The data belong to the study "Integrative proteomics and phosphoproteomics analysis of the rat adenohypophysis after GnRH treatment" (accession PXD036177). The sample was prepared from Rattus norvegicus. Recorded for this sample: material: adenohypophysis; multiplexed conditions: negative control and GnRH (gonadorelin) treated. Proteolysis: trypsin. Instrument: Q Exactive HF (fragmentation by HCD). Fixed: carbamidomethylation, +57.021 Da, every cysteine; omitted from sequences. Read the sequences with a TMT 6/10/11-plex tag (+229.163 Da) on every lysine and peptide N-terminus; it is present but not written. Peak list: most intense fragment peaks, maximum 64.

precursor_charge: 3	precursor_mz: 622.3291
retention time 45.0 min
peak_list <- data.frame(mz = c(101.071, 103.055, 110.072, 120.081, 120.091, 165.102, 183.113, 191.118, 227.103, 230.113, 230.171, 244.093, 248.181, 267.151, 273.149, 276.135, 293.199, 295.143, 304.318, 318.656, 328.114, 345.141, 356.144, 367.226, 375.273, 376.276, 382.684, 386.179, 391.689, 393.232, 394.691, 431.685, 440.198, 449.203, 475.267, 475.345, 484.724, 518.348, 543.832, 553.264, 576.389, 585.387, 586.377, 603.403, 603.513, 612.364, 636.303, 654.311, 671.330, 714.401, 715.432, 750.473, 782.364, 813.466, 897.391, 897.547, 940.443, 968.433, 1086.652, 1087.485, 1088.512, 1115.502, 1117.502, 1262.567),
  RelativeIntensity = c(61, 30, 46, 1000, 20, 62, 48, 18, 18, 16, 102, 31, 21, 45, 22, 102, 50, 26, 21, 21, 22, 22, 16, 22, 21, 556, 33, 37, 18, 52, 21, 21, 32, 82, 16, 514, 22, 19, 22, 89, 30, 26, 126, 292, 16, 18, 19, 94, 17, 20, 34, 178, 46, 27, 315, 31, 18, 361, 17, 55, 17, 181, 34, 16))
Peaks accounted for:
376.276 → y1 +K
475.345 → y2 +V
603.403 → y3 +Q
750.473 → y4 +F
897.547 → y5 +F
393.232 → b1 +Y
553.264 → b2 +C
654.311 → b3 +T
782.364 → b4 +Q
897.391 → b5 +D
968.433 → b6 +A
1115.502 → b7 +F
1262.567 → b8 +F
586.377 → y3-NH3
367.226 → y4-NH3++
636.303 → b3-H2O
940.443 → a6
230.113 → TQ internal
244.093 → QD internal
267.151 → FF-CO internal
276.135 → FQ internal
295.143 → FF internal
345.141 → TQD internal
101.071 → imm(Q)
120.081 → imm(F)
230.171 → whole tag
ID: YCTQDAFFQVK (prob. 0.99)
Formula: C80[13C]8H131N17[15N]2O23S
Monoisotopic mass: 1863.9595 Da
Explained intensity: 80%
Cleavages seen: 10 of 10
Species: Rattus norvegicus
Residues whose order the peaks leave open: none